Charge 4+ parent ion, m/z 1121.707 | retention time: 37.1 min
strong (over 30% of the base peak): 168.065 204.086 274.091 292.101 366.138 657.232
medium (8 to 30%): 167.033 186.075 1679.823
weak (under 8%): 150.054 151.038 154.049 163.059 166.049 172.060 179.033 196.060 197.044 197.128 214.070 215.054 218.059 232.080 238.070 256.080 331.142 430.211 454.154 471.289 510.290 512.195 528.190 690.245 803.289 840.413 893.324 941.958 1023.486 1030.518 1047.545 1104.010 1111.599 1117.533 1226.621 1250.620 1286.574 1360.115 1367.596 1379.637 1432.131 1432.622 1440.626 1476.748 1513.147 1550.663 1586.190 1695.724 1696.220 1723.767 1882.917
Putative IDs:
- C(+57.02)GLVPVLAENYN(+3007.06)K (confidence 90%)
Intensity explained: 81%
Cleavages seen: 3 of 12
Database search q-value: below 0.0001
Precursor neutral mass: 4482.799 Da
Residues whose order the peaks leave open: C1-G2, P5-K13
Peak identities:
* 204.09 = ox HexNAc
* 274.09 = ox NeuAc-H2O
* 366.14 = ox HexHexNAc
* 168.07 = ox HexNAc-2H2O
* 292.10 = ox NeuAc
* 657.23 = ox HexHexNAcNeuAc
* 186.08 = ox HexNAc-H2O
* 1679.82 = Y1
* 331.14 = b3
* 528.19 = ox Hex2HexNAc
* 840.41 = Y1++
* 1476.75 = Y0
* 512.20 = ox HexHexNAcFuc
* 430.21 = b4
* 1047.55 = y9
* 1882.92 = Y2
* 1030.52 = y9-NH3
* 1104.01 = Y4++
* 218.06 = b2
* 510.29 = int PVLAE
* 941.96 = Y2++
* 197.13 = int VP

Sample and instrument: Digested with trypsin. Frag. method: HCD.